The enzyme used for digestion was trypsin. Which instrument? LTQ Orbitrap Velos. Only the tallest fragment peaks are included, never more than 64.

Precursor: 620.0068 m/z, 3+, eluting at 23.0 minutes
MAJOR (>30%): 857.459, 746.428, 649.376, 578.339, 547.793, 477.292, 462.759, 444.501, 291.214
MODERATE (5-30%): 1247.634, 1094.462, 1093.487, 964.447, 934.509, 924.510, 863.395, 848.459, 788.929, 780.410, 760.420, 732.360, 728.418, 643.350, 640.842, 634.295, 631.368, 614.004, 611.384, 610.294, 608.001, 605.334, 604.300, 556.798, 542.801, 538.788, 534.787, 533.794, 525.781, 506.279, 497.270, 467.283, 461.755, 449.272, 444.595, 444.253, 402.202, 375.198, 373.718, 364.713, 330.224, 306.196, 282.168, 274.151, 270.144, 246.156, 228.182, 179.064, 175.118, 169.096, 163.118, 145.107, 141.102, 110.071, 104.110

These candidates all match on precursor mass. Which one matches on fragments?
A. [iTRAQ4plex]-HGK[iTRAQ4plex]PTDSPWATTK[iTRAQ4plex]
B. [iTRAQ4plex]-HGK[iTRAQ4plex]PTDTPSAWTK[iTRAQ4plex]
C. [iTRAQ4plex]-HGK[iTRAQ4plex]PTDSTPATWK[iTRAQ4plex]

C, which is [iTRAQ4plex]-HGK[iTRAQ4plex]PTDSTPATWK[iTRAQ4plex]. Count of matched b and y ions: 11 for A, 14 for B and 18 for C.

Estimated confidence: 99%
Annotated peaks:
746.428 y5
462.759 b6++
578.339 y3
291.214 y1
477.292 y2
547.793 b8-H2O++
649.376 y4
373.718 y5++
145.107 intact tag
780.410 y12-NH3++
497.270 b7-H2O++
788.929 y12++
506.279 b7++
611.384 b3
556.798 b8++
1247.634 y10
364.713 y5-H2O++
330.224 internal GK[iTRAQ4plex]
934.509 y7
306.196 b3++
169.096 internal PA
141.102 internal PA-CO
270.144 internal TPA
760.420 y11++
728.418 y5-H2O
282.168 b1
640.842 b10++
924.510 b6
614.004 precursor-H2O+++
631.368 y4-H2O
110.071 Imm-H